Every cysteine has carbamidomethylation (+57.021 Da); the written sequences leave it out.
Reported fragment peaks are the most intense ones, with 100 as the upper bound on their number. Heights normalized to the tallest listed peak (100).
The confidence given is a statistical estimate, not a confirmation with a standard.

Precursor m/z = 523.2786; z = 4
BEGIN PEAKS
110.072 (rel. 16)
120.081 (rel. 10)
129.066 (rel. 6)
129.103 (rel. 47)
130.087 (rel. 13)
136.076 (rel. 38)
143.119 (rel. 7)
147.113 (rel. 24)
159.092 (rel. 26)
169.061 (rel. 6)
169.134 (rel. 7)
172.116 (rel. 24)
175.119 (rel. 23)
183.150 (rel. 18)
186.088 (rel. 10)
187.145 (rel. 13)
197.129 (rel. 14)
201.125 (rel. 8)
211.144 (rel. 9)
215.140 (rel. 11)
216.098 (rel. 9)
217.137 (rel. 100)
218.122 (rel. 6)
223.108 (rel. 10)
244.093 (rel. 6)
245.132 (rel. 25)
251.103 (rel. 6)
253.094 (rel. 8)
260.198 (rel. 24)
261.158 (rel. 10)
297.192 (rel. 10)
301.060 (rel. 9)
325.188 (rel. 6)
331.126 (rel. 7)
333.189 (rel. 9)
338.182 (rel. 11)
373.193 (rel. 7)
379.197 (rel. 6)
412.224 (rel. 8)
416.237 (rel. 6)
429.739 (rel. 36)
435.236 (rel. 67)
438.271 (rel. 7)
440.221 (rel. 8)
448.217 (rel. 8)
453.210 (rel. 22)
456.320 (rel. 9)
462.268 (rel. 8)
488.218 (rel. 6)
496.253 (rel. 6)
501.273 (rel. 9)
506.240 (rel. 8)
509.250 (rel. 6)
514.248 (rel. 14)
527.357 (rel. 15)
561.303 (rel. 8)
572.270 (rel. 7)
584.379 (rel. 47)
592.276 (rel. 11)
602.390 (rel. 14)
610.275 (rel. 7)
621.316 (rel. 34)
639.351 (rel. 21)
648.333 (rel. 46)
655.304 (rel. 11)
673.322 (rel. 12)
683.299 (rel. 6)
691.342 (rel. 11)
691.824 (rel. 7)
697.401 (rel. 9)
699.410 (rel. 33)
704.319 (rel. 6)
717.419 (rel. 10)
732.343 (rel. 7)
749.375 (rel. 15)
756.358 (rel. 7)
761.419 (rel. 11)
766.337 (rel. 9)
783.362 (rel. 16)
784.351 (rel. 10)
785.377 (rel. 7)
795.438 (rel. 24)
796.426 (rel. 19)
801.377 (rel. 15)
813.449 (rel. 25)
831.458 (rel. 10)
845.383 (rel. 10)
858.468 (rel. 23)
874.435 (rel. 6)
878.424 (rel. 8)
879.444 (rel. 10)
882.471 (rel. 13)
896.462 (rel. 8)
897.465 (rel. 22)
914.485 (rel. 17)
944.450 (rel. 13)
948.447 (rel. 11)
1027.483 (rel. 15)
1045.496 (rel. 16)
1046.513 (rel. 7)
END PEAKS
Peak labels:
y(1)-H2O 129.103
y(1)-NH3 130.087
y(1) 147.113
y(3) 2+ 187.145
a(2) 217.137
int DGA 244.093
b(2) 245.132
y(2) 260.198
int TND 331.126
b(3) 373.193
y(8) 2+ 416.237
y(4)-H2O 456.320
b(4) 488.218
b(10)-H2O 2+ 514.248
y(5)-H2O 527.357
y(6)-H2O 584.379
y(6) 602.390
b(12)-H2O 2+ 621.316
y(7)-H2O 699.410
y(7) 717.419
y(8)-H2O 813.449
y(8) 831.458
b(8) 845.383
y(9)-H2O 914.485
b(9) 944.450
b(10)-H2O 1027.483
b(10) 1045.496
Ranking:
  MIQDGKGDVTITNDGATILK 99%
Modifications: none; Theoretical neutral mass: 2089.0725 Da; Mass error: +6.1 ppm; Bond coverage: 12 of 19; Source protein: T-complex protein 1 subunit delta (CCT4, P50991); Species: Homo sapiens; Neutral mass: 2089.085 Da; Residues the ladder does not order: M1-I2, G5-D8, I11-T12, G15-T17

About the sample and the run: The material is from Homo sapiens. Proteolysis: trypsin. MS2 fragmentation method: HCD.